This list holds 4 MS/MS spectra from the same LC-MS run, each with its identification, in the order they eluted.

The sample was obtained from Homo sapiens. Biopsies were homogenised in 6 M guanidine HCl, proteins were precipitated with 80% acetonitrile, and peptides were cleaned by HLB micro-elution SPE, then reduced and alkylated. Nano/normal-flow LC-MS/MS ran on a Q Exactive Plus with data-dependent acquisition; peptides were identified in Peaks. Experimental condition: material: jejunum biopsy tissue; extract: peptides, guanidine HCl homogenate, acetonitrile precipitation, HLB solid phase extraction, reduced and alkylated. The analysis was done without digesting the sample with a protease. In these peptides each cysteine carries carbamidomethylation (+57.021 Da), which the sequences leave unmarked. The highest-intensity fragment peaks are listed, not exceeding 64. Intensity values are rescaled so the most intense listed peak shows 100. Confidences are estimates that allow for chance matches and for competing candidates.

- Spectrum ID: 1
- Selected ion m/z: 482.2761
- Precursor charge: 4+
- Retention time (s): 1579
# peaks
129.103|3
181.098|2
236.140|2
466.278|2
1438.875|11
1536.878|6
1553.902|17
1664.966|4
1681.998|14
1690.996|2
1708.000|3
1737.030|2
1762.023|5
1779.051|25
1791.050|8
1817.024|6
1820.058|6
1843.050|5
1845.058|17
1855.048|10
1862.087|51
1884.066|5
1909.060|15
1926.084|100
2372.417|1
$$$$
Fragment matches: 1438.875: y_12, 1553.902: y_13 +D, 1681.998: y_14 +K, 1779.051: y_15 +P, 1536.878: y_13-NH3, 1664.966: y_14-NH3, 1762.023: y_15-NH3, 181.098: b_2-CH4SO, 466.278: parent-CH4SO⁴⁺, 1926.084: parent
What it could be:
1) M[Oxidation]PKDIQLARRIRGERA	0.90
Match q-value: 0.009
Precursor neutral mass: 1925.075 Da
Residues the ladder does not order: I5-A16

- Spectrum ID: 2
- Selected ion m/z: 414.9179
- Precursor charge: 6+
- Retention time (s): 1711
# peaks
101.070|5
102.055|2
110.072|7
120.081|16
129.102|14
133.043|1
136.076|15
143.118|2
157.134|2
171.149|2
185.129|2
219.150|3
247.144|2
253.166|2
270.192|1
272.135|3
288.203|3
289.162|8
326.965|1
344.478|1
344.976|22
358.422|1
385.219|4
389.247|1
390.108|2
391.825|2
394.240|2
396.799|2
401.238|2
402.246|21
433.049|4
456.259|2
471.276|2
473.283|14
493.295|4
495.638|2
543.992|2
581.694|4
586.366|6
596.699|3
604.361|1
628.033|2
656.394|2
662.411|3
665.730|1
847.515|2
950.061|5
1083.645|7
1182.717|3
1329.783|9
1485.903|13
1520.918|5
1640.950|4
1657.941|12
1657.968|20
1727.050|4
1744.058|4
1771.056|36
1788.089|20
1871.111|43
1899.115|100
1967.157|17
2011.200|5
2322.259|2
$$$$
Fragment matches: 289.162: y_2 +RN, 402.246: y_3 +I, 473.283: y_4 +A, 586.366: y_5 +L, 1520.918: b_13, 1657.968: b_14 +H, 1771.056: b_15 +L, 1899.115: b_16 +Q, 950.061: b_16²⁺, 272.135: y_2-NH3, 385.219: y_3-NH3, 456.259: y_4-NH3, 1640.950: b_14-NH3, 1871.111: a_16, 157.134: int LA-CO, 185.129: int LA, 270.192: int RI, 101.070: immonium Q, 110.072: immonium H
What it could be:
1) AARDNKKTRIIPRHLQLAIRN	0.90
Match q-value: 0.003
Precursor neutral mass: 2483.464 Da
Residues the ladder does not order: A1-R13, R20-N21

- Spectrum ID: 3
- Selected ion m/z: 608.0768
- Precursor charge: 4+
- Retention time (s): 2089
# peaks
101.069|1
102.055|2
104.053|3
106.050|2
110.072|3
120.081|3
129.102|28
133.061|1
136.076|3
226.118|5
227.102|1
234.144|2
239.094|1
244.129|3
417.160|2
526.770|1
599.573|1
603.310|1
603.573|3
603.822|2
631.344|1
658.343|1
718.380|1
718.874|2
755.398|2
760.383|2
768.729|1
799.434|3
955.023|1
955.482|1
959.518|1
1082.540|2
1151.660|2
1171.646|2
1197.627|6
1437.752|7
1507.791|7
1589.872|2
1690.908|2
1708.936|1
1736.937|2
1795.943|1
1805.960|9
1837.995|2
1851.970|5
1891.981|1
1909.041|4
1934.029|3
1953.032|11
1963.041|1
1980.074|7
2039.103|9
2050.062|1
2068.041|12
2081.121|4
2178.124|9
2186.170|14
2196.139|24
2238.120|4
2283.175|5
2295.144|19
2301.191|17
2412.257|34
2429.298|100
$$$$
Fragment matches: 106.050: y_1 +S, 234.144: y_2 +K, 2039.103: y_19, 2186.170: y_20 +F, 2301.191: y_21 +D, 244.129: b_2 +KD, 1708.936: b_15, 1795.943: b_16 +S, 1909.041: b_17 +L, 955.023: b_17²⁺, 1980.074: b_18 +A, 2081.121: b_19 +T, 2196.139: b_20 +D, 2283.175: y_21-H2O, 226.118: b_2-H2O, 227.102: b_2-NH3, 1690.908: b_15-H2O, 1963.041: b_18-NH3, 2178.124: b_20-H2O, 603.573: parent-H2O⁴⁺, 603.822: parent-NH3⁴⁺, 2429.298: parent, 120.081: immonium F
What it could be:
1) KDFPQNAIRQRSLGPSLATDKS	0.90
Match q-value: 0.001
Source protein: Thioredoxin-related transmembrane protein 1 (TMX1, Q9H3N1)
Species: Homo sapiens
Precursor neutral mass: 2428.278 Da
Residues the ladder does not order: P4-P15

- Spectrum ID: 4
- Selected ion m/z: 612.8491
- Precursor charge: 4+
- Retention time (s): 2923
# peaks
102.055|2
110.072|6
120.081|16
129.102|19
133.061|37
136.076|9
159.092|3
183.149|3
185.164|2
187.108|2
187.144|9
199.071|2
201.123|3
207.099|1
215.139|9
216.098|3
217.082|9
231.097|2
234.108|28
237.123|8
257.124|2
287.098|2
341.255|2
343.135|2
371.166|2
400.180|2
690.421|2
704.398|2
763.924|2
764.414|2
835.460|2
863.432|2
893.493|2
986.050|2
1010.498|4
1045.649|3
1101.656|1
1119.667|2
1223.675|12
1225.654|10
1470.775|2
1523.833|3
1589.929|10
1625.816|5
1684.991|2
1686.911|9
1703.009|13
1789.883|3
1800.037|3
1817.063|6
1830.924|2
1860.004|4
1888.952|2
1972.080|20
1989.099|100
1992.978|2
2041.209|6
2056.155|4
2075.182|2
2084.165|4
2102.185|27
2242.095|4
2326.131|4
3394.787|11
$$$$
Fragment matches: 133.061: y_1 +N, 234.108: y_2 +T, 341.255: b_3 +KLV, 690.421: b_6 +TTF, 1045.649: b_9 +KNI, 1589.929: b_14, 1703.009: b_15 +L, 1817.063: b_16 +N, 1989.099: b_18 +GD, 2102.185: b_19 +I, 216.098: y_2-H2O, 217.082: y_2-NH3, 1684.991: b_15-H2O, 1800.037: b_16-NH3, 1972.080: b_18-NH3, 986.050: b_18-H2O²⁺, 2084.165: b_19-H2O, 187.108: int SV, 187.144: int IT-CO, 201.123: int VT, 215.139: int IT, 231.097: int TE, 287.098: int NGD, 400.180: int LNGD, 102.055: immonium E, 120.081: immonium F
What it could be:
1) KLVTTFKNIKSVTELNGDIITN	0.90
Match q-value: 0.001
Source protein: Fatty acid-binding protein, liver (FABP1, P07148)
Species: Homo sapiens
Precursor neutral mass: 2447.367 Da
Residues the ladder does not order: K1-V3, T4-F6, K7-I9, K10-E14, G17-D18